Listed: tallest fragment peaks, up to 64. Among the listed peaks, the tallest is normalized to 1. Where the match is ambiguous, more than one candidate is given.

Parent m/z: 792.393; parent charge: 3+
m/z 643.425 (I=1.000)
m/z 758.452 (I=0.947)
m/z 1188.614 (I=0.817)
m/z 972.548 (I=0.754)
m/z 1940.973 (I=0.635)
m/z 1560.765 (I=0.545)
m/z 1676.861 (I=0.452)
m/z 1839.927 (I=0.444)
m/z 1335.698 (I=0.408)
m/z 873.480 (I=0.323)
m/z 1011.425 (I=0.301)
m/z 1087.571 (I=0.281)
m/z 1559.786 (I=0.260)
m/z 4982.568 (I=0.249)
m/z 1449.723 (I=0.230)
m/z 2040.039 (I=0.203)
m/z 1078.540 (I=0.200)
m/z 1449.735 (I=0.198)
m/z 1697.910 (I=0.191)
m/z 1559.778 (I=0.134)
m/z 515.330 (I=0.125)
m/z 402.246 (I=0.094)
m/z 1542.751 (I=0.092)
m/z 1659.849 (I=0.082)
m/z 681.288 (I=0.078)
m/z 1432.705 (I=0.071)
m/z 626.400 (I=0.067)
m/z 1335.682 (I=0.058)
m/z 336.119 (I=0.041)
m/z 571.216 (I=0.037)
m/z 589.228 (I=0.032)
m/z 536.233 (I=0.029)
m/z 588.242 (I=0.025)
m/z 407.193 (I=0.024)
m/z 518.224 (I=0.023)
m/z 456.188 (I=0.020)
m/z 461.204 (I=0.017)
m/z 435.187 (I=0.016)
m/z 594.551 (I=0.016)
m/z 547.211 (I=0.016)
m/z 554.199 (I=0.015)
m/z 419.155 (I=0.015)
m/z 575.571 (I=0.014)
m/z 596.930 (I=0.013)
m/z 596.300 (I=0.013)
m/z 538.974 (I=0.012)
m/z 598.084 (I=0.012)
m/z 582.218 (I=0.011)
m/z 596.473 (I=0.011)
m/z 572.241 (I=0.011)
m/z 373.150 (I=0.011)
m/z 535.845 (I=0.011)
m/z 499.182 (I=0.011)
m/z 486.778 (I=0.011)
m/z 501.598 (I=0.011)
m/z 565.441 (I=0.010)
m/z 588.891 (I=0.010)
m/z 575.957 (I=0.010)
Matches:
- GYDVTYVQNFTDVDDKIINR 99%
Modifications: none
Theoretical neutral mass: 2374.1441 Da
Intensity explained: 79%
Backbone bonds with an ion: 14 of 19
Precursor neutral mass: 2374.157 Da
Peak annotations:
643.425: y5
758.452: y6
1188.614: y10
972.548: y8
1940.973: y16
1560.765: y13-NH3
1676.861: y14
1839.927: y15
1335.698: y11
873.480: y7
1087.571: y9
2040.039: y17
1449.735: y12
1559.778: y13-H2O
515.330: y4
402.246: y3
681.288: b6-H2O
1432.705: y12-NH3
626.400: y5-NH3
336.119: b3
536.233: b5
407.193: a4
518.224: b5-H2O
435.187: b4
486.778: y8++

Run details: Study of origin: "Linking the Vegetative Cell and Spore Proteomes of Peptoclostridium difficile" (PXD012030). The sample is from Clostridioides difficile 630. Bead-beating lysis, reduction/alkylation, Lys-C/trypsin digestion, C18 desalting, ZIC-HILIC fractionation into 10 fractions; nanoLC C18 (120 min gradient) on Apex Ultra 7 T FT-ICR, data-dependent MS/MS; 15N metabolic labelling of vegetative cells. The sample: strain: 630; method: 15N metabolic labelling; ZIC-HILIC fractionation; nanoLC FT-ICR MS/MS. Proteolysis was carried out with trypsin.